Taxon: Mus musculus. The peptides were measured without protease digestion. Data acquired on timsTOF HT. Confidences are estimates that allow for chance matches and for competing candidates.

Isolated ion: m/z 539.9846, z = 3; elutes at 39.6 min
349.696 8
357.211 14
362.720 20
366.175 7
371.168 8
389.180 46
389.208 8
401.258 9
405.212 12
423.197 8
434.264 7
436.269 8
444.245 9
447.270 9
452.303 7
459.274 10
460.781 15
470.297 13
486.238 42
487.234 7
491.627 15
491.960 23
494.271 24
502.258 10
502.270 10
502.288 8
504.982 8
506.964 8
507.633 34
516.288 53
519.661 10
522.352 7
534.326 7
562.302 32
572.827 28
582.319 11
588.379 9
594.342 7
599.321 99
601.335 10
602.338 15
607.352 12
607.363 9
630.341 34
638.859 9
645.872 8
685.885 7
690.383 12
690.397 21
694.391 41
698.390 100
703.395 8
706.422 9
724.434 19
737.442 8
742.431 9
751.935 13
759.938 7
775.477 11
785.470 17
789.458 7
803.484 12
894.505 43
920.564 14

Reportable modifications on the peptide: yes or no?
The answer is no.

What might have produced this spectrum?
PPYQLVPVHLDKIV
Confidence: 99%

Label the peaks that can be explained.
357.21 (LDK internal) | 362.72 (y6^2) | 366.18 (HLD internal) | 389.18 (PYQ internal) | 405.21 (YQL internal) | 447.27 (PVHL internal) | 460.78 (y8^2) | 470.30 (LDKI internal) | 486.24 (b4) | 494.27 (HLDK internal) | 507.63 (y13^3) | 516.29 (b9^2) | 562.30 (PVHLD internal) | 572.83 (b10^2) | 599.32 (b5) | 601.34 (PYQLV internal) | 630.34 (b11^2) | 685.89 (b12-NH3^2) | 690.40 (PVHLDK internal) | 694.39 (b12^2) | 698.39 (b6) | 706.42 (y6-H2O) | 724.43 (y6) | 742.43 (b13-NH3^2) | 751.94 (y13-H2O^2) | 894.51 (b8) | 920.56 (y8)